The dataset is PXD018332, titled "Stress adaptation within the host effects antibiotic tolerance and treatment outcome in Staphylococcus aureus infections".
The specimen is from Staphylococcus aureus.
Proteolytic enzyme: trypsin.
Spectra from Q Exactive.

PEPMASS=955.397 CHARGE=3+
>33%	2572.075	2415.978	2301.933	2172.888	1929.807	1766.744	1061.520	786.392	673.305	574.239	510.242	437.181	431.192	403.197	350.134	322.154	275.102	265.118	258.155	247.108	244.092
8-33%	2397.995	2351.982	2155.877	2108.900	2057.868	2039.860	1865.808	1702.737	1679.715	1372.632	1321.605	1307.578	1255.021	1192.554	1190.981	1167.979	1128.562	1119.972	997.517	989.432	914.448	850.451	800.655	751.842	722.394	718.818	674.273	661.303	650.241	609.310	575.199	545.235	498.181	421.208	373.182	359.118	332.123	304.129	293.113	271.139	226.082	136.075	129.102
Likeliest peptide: EYGVNEDQYSNEDEMFQLVHDM(ox)R
Reliability: 0.99
Runners-up: nothing close
Theoretical neutral mass: 2863.1701 Da
Share of listed intensity explained: 82%
Backbone bonds with an ion: 19 of 22
Protein match: Fructose-bisphosphate aldolase class 1 (fda, P67472)
Protein positions: 32-54
Taxon: Staphylococcus aureus
Precursor neutral mass: 2863.169 Da
Residues whose order the peaks leave open: E1-Y2, N11-E12, M22-R23
Ion assignments: {"imm(Y)": 136.075, "internal-NE-H2O": 226.082, "internal-NE": 244.092, "y(2)-CH4SO": 258.155, "a(2)": 265.118, "internal-GVN": 271.139, "b(2)-H2O": 275.102, "b(2)": 293.113, "y(2)": 322.154, "b(3)-H2O": 332.123, "b(3)": 350.134, "internal-NED": 359.118, "y(3)-CH4SO": 373.182, "b(4)-H2O": 431.192, "y(3)": 437.181, "y(4)-CH4SO": 510.242, "b(5)-H2O": 545.235, "y(4)": 574.239, "y(5)-CH4SO": 609.310, "y(10)^2": 661.303, "y(5)": 673.305, "b(6)-H2O": 674.273, "y(11)^2": 718.818, "y(6)-CH4SO": 722.394, "y(6)": 786.392, "y(7)-CH4SO": 850.451, "y(7)": 914.448, "y(8)-CH4SO": 997.517, "y(8)": 1061.520, "y(9)-CH4SO": 1128.562, "y(9)": 1192.554, "y(10)": 1321.605, "y(11)-CH4SO": 1372.632, "y(13)": 1679.715, "y(14)-CH4SO": 1702.737, "y(14)": 1766.744, "y(15)-CH4SO": 1865.808, "y(15)": 1929.807, "y(16)-H2O": 2039.860, "y(16)": 2057.868, "y(17)-CH4SO": 2108.900, "y(17)-NH3": 2155.877, "y(17)": 2172.888, "y(18)": 2301.933, "y(19)-CH4SO": 2351.982, "y(19)": 2415.978, "y(21)": 2572.075}